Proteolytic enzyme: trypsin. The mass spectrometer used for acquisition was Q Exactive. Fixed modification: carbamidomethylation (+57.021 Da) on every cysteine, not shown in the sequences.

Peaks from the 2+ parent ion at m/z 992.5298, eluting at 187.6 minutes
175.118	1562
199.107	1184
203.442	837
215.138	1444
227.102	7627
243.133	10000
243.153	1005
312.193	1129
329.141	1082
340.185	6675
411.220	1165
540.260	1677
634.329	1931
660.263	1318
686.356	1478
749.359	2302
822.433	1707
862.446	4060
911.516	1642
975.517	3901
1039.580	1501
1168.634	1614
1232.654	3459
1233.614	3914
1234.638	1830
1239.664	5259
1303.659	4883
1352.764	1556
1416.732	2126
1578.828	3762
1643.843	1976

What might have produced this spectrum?
1) IEVPEIAEQLIDVM(ox)AAAR, fairly confident

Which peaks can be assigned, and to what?
175.118 y1, 634.329 y6, 749.359 y7, 862.446 y8, 975.517 y9, 1303.659 y12, 1416.732 y13, 243.133 b2, 1039.580 y10-CH4SO, 1239.664 y12-CH4SO, 1578.828 b14-H2O, 215.138 a2, 199.107 internal PE-CO, 227.102 internal PE, 329.141 internal AEQ, 340.185 internal PEI, 411.220 internal PEIA, 540.260 internal PEIAE